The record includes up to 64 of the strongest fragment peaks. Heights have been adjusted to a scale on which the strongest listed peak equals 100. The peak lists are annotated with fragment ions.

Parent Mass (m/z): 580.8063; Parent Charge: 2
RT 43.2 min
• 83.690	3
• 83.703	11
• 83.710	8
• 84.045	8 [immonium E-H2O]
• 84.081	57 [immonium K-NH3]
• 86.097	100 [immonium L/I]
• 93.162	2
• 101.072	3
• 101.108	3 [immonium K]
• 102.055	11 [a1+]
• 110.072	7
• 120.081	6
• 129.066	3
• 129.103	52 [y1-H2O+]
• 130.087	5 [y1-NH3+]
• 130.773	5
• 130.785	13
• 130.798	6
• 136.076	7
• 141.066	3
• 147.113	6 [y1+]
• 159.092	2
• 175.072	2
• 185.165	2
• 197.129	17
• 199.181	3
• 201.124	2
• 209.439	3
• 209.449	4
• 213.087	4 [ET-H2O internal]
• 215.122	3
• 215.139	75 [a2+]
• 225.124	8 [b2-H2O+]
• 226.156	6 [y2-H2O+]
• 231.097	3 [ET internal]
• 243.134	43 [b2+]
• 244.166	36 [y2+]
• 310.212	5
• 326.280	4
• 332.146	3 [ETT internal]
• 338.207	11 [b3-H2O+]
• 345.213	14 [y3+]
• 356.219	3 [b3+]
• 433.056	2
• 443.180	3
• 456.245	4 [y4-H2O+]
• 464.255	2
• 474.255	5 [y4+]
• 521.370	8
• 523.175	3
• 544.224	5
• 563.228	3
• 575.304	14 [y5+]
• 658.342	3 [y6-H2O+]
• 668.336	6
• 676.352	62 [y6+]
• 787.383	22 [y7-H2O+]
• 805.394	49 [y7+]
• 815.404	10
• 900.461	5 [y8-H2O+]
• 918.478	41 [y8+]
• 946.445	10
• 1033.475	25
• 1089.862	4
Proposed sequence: ELLETTETPK, very high, 99%
Calculated mass: 1159.5972 Da | Matched intensity: 76% | Bonds covered: 8 of 9 | Protein match: Bromodomain-containing protein 8 (BRD8, Q9H0E9) | Protein positions: 70-79 | Species: Homo sapiens | Order taken from the database: E1-L2

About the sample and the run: Sample species: Homo sapiens. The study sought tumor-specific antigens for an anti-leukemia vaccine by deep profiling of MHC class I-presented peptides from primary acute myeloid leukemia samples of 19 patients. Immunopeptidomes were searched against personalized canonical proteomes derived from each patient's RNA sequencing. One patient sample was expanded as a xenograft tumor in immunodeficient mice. Conditions of this sample: material: leukemic blasts; clinical group: acute myeloid leukemia; extract: MHC class I peptides. Which protease was used? None; the peptides were measured undigested. Acquisition was done on Q Exactive HF.